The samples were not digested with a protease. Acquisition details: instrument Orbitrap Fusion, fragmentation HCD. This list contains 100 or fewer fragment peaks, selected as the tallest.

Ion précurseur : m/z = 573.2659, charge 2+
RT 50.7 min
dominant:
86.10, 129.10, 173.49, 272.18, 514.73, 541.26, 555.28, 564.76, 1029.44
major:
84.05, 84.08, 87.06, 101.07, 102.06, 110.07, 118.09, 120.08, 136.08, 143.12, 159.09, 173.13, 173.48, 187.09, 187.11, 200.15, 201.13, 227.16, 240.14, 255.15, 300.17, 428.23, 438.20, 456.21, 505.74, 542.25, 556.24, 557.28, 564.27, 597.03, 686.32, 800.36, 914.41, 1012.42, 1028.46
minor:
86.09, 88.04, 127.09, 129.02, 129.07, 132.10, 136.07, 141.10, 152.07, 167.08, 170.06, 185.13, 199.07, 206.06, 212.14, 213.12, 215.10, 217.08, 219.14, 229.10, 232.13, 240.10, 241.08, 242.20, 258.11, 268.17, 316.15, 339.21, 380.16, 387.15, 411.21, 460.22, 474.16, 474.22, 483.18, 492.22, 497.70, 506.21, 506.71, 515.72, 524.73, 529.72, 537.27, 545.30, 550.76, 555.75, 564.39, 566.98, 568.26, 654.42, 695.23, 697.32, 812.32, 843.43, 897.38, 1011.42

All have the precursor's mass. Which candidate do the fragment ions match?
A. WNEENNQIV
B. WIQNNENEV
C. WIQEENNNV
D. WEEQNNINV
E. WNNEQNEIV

C, which is WIQEENNNV. b and y ions that find a matching peak: 2 for A, 4 for B, 10 for C, 4 for D and 2 for E.

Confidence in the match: 99%
Peaks accounted for:
84.05,imm E-18
86.10,imm L/I
87.06,imm N
101.07,imm Q
102.06,imm E
118.09,y1
159.09,imm W
215.10,y2-17
232.13,y2
272.18,a2
300.17,b2
387.15,internal-QEE
411.21,b3-17
428.23,b3
460.22,y4
557.28,b4
564.27,prec-18^2+
564.76,prec-17^2+
686.32,b5
800.36,b6
897.38,b7-17
914.41,b7
1011.42,b8-17
1028.46,b8